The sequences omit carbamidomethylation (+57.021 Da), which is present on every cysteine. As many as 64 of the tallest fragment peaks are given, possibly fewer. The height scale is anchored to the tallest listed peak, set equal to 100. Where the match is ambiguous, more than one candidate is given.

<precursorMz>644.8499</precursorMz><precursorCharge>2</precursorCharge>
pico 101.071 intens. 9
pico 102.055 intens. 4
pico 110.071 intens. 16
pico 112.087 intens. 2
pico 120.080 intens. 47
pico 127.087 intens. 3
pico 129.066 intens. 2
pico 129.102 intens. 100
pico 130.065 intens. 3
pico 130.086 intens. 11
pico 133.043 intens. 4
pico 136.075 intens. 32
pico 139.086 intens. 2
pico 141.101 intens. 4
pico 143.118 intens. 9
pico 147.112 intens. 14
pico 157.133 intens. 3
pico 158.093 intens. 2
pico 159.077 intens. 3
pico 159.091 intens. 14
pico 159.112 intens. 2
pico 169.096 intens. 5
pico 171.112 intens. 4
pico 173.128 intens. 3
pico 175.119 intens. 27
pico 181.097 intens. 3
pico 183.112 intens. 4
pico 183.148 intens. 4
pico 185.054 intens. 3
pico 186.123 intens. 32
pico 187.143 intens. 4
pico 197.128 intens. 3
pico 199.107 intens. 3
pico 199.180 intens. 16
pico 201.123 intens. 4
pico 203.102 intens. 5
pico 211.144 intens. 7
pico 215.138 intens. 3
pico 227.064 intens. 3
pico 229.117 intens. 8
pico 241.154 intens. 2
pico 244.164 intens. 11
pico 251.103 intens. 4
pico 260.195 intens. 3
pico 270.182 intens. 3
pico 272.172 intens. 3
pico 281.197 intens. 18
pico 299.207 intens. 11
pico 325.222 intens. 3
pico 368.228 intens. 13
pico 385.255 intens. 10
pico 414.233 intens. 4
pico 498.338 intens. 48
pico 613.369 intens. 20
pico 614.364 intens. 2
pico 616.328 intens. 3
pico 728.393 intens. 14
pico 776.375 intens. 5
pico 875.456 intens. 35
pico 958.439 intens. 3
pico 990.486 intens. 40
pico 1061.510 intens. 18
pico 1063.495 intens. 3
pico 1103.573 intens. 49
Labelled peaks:
y1 +R 175.119
y3 +PL 385.255
y4 +L 498.338
y5 +D 613.369
y6 +D 728.393
y7 +F 875.456
y8 +D 990.486
y9 +L 1103.573
b2 +GK 186.123
b3 +L 299.207
b4 +D 414.233
y1-NH3 158.093
y3-NH3 368.228
b2-NH3 169.096
b3-H2O 281.197
internal LP-CO 183.148
internal LD-CO 201.123
internal LP 211.144
internal LD 229.117
immonium R-NH3 112.087
immonium F 120.080
Putative IDs:
#1 GKLDFDDLPLR (high)
Modified residues: none; Chemical formula: C58H93N15O18; Error: +2.3 ppm; Matched intensity: 53%; Bonds covered: 8 of 10; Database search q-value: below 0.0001; Measured neutral mass: 1287.685 Da; Residues the ladder does not order: G1-K2, P9-L10

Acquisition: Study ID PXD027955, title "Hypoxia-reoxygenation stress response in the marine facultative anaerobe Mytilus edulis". The sample comes from Mytilus edulis. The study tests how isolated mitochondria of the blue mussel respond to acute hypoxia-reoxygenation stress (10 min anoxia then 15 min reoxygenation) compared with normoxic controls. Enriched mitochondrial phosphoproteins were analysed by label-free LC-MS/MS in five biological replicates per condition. Sample details: material: digestive gland mitochondria; extract: phosphoprotein enrichment; treatment: normoxic control. The digest was prepared with trypsin. Run on Q Exactive.